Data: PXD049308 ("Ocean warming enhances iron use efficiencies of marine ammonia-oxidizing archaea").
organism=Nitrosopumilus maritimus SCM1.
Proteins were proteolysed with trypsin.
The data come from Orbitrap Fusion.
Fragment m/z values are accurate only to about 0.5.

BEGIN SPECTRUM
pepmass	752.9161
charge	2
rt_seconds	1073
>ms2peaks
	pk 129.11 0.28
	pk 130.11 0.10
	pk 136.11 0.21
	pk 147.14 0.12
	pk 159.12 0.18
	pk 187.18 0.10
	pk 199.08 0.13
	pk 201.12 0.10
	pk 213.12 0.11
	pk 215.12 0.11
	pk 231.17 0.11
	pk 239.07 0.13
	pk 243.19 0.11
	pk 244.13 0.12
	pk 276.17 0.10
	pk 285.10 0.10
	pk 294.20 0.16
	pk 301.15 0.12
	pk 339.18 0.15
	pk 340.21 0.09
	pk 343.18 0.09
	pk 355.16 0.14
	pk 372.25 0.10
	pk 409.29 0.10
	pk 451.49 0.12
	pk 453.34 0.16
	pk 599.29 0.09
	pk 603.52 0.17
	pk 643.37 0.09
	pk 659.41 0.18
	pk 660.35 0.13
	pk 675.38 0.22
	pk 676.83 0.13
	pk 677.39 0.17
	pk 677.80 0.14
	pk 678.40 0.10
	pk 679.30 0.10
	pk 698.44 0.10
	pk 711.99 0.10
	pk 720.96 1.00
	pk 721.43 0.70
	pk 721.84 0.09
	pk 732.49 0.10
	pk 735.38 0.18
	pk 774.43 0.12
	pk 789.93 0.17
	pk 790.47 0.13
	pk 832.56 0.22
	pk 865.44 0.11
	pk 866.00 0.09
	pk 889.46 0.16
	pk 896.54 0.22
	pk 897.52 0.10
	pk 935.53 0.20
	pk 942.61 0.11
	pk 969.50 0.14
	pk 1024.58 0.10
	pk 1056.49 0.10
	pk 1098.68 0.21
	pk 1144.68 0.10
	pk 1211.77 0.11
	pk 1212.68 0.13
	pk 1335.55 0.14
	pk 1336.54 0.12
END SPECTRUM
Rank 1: GVGGPIKPASAYLM(ox)K (prob. 90%)
Molecular formula: C68H113N17O19S | Precursor error: +3.8 ppm | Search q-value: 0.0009 | Protein: Myo-inositol-1-phosphate synthase (Nmar_0649, A9A3B6) | Location: 328-342 | Stretches of unproven order: G1-I6, P8-A11
Peak labels:
y1 147.14
y2 294.20
y8 896.54
y9 1024.58
b11 935.53
b12 1098.68
b13 1211.77
y2-H2O 276.17
a4 243.19
a6 453.34
a2 or y1-H2O 129.11
Y immonium 136.11
y8 M+1 897.52